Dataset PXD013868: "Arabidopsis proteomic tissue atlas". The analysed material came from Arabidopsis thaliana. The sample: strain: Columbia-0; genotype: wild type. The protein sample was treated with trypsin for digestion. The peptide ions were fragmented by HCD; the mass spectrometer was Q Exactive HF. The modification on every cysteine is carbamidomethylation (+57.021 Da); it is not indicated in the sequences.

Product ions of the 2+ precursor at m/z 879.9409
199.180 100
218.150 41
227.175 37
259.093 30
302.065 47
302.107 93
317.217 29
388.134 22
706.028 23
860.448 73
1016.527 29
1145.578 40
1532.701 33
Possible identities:
* LIEEEEGVNDQSVVAK 0.90
Mods: none
Precursor error: -0.6 ppm
Share of listed intensity explained: 73%
Cleavages seen: 6 of 15
Precursor neutral mass: 1757.867 Da
Cleavage: one end was not made by the enzyme
Peak labels:
199.180 100 a2
218.150 41 y2
227.175 37 b2
259.093 30 int. EE
302.065 47 ?
302.107 93 ?
317.217 29 y3
388.134 22 int. EEE
706.028 23 ?
860.448 73 y8
1016.527 29 y10
1145.578 40 y11
1532.701 33 y14